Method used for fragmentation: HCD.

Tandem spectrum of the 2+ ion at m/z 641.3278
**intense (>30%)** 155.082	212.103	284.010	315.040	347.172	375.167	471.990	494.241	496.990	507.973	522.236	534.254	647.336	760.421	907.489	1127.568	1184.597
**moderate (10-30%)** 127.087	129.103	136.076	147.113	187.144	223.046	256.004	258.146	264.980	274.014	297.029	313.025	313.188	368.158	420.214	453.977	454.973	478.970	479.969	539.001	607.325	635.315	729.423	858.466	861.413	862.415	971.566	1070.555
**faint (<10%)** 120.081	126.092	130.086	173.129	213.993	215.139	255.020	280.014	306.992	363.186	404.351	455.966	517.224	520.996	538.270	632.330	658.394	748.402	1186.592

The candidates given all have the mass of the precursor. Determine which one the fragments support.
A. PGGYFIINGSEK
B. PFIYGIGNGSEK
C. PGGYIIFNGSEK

Candidate A: PGGYFIINGSEK.

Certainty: high, 99%
Ion assignments:
| m/z | ion |
|---|---|
| 120.081 | imm F |
| 127.087 | a2 |
| 129.103 | y1-18 |
| 130.086 | y1-17 |
| 136.076 | imm Y |
| 147.113 | y1 |
| 155.082 | b2 |
| 212.103 | b3 |
| 258.146 | y2-18 |
| 347.172 | a4 |
| 363.186 | y3 |
| 368.158 | GYF internal |
| 375.167 | b4 |
| 420.214 | y4 |
| 494.241 | a5 |
| 517.224 | y5-17 |
| 522.236 | b5 |
| 534.254 | y5 |
| 607.325 | a6 |
| 635.315 | b6 |
| 647.336 | y6 |
| 748.402 | b7 |
| 760.421 | y7 |
| 907.489 | y8 |
| 1070.555 | y9 |
| 1127.568 | y10 |
| 1184.597 | y11 |